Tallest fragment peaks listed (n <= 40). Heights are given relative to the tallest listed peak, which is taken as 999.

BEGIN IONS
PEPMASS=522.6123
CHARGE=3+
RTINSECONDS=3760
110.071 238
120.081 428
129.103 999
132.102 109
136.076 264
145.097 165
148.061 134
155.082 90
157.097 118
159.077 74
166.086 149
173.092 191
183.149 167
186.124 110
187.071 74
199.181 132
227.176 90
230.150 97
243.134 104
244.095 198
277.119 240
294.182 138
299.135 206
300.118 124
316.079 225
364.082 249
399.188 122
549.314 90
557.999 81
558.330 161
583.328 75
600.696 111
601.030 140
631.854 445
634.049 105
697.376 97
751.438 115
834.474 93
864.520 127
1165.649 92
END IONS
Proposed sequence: ATMPSDVLEVTKKF (prob. 99%)
PTMs: none
Monoisotopic mass: 1564.8171 Da
Precursor error: -1.3 ppm
Backbone bonds with an ion: 7 of 13
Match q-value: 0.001
Species: Homo sapiens
Residues whose order the peaks leave open: A1-T2, S5-V7, E9-K12
Explained peaks:
631.854	y11 2+
120.081	imm(F)
173.092	b2
145.097	a2
166.086	y1
294.182	y2
864.520	y7
300.118	int. PSD
399.188	int. PSDV
751.438	y6
697.376	y12 2+
1165.649	y10
155.082	b2-H2O
583.328	y10 2+

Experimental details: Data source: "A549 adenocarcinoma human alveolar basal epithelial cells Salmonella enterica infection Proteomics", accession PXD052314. Species in the dataset: Escherichia coli and Homo sapiens. Was there a digestion step? No, the peptides were measured without protease treatment. These are HCD spectra acquired on Orbitrap Exploris 480.